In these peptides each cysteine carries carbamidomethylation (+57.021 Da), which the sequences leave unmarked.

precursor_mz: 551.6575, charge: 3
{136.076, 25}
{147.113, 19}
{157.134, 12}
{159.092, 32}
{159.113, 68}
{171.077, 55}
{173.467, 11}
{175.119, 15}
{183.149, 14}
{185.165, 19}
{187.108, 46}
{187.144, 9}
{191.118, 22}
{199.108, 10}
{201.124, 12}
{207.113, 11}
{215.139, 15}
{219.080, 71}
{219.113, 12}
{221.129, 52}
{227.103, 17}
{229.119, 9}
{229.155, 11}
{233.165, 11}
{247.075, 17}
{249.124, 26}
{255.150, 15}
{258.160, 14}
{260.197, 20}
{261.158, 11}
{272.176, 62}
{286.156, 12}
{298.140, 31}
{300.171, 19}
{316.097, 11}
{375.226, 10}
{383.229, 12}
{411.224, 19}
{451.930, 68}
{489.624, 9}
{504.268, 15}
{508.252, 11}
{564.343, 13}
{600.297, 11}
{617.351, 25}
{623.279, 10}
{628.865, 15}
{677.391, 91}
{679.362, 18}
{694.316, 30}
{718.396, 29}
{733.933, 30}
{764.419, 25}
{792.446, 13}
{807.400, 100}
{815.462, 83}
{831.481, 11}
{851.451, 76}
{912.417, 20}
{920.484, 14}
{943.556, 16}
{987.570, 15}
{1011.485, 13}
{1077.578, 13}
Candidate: SVLPEALKPLETLSR (confidence 99%)
Molecular formula: C74H129N19O23
Explained intensity: 31%
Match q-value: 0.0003
Observed mass: 1651.951 Da
Interpreted peaks:
| m/z | ion |
|---|---|
| 159.113 | a2 |
| 175.119 | y1 |
| 187.108 | b2 |
| 298.140 | int PEA |
| 411.224 | int LPEA |
| 451.930 | y12+++ |
| 489.624 | y13+++ |
| 564.343 | y10++ |
| 628.865 | y11++ |
| 677.391 | y12++ |
| 733.933 | y13++ |
| 815.462 | y7 |
| 943.556 | y8 |

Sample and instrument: Experimental condition: organism: mouse gut microbiome with Escherichia coli spike-in; material: feces peptides spiked with E. coli peptides; treatment: 13C-labeled E. coli peptide spike-in; dose: 2 atom% 13C. Proteins were cut into peptides with trypsin. The instrument in this experiment was Orbitrap Fusion; ions were fragmented by HCD.